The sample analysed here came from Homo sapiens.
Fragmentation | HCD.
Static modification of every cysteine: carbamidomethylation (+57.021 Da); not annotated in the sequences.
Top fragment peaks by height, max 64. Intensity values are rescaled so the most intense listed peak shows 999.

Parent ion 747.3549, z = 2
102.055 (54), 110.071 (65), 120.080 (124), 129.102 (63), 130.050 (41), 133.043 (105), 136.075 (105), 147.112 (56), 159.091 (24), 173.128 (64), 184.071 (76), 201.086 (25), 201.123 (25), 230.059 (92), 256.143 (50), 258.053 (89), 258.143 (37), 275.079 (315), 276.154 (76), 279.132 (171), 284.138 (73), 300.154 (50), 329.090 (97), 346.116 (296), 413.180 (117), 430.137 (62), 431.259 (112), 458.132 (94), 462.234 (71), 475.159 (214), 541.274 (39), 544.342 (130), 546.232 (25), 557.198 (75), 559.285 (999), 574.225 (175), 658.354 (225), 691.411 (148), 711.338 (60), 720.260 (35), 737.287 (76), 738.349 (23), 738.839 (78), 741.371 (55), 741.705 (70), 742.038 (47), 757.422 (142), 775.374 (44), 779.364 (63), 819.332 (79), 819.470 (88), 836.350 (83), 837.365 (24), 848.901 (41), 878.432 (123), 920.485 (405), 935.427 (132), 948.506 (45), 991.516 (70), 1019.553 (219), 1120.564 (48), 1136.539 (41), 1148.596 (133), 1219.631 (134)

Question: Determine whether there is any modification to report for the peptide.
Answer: Nope.

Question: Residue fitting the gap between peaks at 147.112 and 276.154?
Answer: A gap of 129.042 fits glutamate (E), residue mass 129.043.

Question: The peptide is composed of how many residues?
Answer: Residues: 12.

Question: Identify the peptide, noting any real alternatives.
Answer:
- CNAEVYVVPWEK - 99%

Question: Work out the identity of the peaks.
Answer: 102.055 is Imm-E, 129.102 is y1-H2O, 133.043 is a1, 136.075 is Imm-Y, 147.112 is y1, 159.091 is Imm-W, 201.086 is internal AE, 256.143 is internal PW-CO, 258.053 is b2-NH3, 258.143 is y2-H2O, 275.079 is b2, 276.154 is y2, 284.138 is internal PW, 300.154 is internal AEV, 329.090 is b3-NH3, 346.116 is b3, 413.180 is internal PWE, 458.132 is b4-NH3, 462.234 is y3, 475.159 is b4, 541.274 is y4-H2O, 546.232 is a5, 557.198 is b5-NH3, 559.285 is y4, 574.225 is b5, 658.354 is y5, 720.260 is b6-NH3, 737.287 is b6, 738.349 is precursor-H2O++, 738.839 is precursor-NH3++, 757.422 is y6, 819.332 is b7-NH3, 836.350 is b7, 920.485 is y7, 935.427 is b8, 1019.553 is y8, 1148.596 is y9, 1219.631 is y10

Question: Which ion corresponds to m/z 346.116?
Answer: The peak at m/z 346.116 belongs to b3, i.e. the first 3 residues (CNA), charge 1+.

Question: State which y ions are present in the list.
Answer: y1, y2, y3, y4, y5, y6, y7, y8, y9 and y10.

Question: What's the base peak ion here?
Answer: The signal at m/z 559.285 corresponds to y4, namely the last 4 residues (PWEK), charge 1+.

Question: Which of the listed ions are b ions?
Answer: b2, b3, b4, b5, b6, b7 and b8.